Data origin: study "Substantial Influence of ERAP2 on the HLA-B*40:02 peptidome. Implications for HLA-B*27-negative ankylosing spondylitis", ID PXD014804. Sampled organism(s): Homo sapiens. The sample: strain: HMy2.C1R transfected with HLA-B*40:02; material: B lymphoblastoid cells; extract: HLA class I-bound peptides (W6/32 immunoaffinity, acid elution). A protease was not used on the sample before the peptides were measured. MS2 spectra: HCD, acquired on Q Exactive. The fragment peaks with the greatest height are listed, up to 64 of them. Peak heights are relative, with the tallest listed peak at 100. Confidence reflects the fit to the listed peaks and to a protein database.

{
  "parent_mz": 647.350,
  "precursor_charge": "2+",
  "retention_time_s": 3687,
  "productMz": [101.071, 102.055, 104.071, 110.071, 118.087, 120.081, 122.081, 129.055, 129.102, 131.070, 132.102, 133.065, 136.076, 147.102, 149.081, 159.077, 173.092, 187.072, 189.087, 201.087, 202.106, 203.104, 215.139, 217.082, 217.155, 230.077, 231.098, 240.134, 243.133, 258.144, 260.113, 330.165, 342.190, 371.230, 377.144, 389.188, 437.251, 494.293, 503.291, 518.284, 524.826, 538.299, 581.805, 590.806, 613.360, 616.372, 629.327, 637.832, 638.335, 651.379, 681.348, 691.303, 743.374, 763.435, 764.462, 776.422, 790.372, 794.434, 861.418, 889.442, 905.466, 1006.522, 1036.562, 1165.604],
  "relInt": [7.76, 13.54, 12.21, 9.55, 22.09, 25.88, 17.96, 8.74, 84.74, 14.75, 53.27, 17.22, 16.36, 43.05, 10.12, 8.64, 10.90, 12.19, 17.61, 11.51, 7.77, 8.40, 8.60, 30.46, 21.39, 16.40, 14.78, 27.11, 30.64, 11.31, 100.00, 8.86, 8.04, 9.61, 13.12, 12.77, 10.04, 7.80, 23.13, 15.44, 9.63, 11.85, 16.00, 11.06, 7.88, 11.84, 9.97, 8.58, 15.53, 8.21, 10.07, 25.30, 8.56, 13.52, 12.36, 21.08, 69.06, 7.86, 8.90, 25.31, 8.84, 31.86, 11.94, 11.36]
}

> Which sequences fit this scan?
KELELYKEEL
Certainty: very high
Lower-ranked matches: none

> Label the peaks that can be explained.
imm. E: 102.055
y1: 132.102
imm. Y: 136.076
b2-H2O: 240.134
y2-H2O: 243.133
b2: 258.144
b3: 371.230
y4: 518.284
b9^2: 581.805
b5: 613.360
y5: 681.348
b6: 776.422
y6: 794.434
y7-H2O: 905.466
y8: 1036.562
y9: 1165.604

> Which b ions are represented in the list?
b2, b3, b5, b6 and b9.